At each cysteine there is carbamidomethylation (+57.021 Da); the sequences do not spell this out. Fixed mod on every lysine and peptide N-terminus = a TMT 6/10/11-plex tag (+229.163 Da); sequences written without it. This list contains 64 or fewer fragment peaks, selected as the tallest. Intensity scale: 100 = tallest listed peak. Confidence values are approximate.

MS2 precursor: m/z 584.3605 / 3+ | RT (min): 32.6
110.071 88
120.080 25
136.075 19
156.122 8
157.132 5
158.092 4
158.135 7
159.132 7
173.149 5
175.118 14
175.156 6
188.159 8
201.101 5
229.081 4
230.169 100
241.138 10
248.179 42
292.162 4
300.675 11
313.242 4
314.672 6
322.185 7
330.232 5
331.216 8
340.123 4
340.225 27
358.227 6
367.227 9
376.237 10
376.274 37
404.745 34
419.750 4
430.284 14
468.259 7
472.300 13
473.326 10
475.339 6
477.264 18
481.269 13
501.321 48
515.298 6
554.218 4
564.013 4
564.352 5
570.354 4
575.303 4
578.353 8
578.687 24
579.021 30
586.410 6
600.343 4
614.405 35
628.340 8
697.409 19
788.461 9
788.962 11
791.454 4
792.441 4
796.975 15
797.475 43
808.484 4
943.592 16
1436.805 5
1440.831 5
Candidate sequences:
- QKLDEFRK (firm)
Formula: C71[13C]12H138N17[15N]3O20
Theoretical neutral mass: 1750.0710 Da
Precursor error: -6.5 ppm
Explained intensity: 35%
Cleavages seen: 4 of 7
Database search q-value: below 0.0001
Organism: Mus musculus
Neutral mass: 1750.060 Da
Stretches of unproven order: K2-D4, F6-R7
Annotation: 230.169 (intact tag); 376.274 (y1+); 404.745 (y4++); 579.021 (precursor-NH3+++ iso1); 340.225 (y3++); 120.080 (immonium F); 578.687 (precursor-NH3+++); 943.592 (b4+); 472.300 (b4++); 578.353 (precursor-H2O+++); 358.227 (b1+); 330.232 (a1+); 808.484 (y4+); 791.454 (y4-NH3+)

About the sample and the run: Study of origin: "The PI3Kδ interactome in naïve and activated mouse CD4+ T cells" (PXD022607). The specimen is from Mus musculus. Recorded for this sample: material: CD4+ T cell blasts; extract: streptavidin affinity purification; mixed: p110δ-AviTag vs control pull-down, unstimulated vs TCR-stimulated. The protease here was trypsin. Run on Q Exactive Plus, fragmented with HCD.